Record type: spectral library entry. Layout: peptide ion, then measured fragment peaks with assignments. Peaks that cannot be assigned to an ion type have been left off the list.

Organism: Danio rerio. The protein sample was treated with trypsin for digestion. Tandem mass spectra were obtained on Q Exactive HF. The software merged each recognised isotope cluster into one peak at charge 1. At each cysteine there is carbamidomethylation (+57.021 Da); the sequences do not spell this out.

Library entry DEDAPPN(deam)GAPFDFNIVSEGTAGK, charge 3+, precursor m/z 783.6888
186.124 , 8 (y2-H2O) / 187.107 , 10 (y2-NH3) / 204.134 , 16 (y2) / 217.082 , 19 (a2) / 245.077 , 23 (b2) / 275.170 , 9 (y3)
310.139 , 9 (internal-PPN(deam)) / 360.105 , 65 (b3) / 376.222 , 7 (y4) / 431.140 , 13 (b4) / 433.238 , 11 (y5) / 438.198 , 26 (internal-PPN(deam)GA)
562.282 , 9 (y6) / 649.313 , 55 (y7) / 741.362 , 9 (y14(2+)) / 748.384 , 100 (y8) / 861.472 , 19 (y9) / 911.437 , 7 (y18(2+))
975.503 , 24 (y10) / 1237.596 , 11 (y12) / 1481.711 , 9 (y14) / 1918.911 , 62 (y19)
Chance of being right: 95%

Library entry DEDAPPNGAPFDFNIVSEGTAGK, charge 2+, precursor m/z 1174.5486
204.135 , 2 (y2) / 243.108 , 2 (internal-NGA) / 245.077 , 2 (b2) / 275.173 , 2 (y3) / 309.157 , 5 (internal-PPN) / 360.105 , 5 (b3)
431.143 , 3 (b4) / 433.241 , 5 (y5) / 437.218 , 11 (internal-PPNGA) / 528.198 , 3 (b5) / 562.281 , 2 (y6) / 649.316 , 10 (y7)
748.389 , 5 (y8) / 839.357 , 2 (a9) / 867.355 , 4 (b9) / 1122.583 , 5 (y11) / 1481.719 , 50 (y14) / 1609.770 , 7 (y16)
1820.879 , 9 (y18) / 1900.913 , 11 (y19-NH3) / 1917.931 , 100 (y19)
Chance of being right: 90%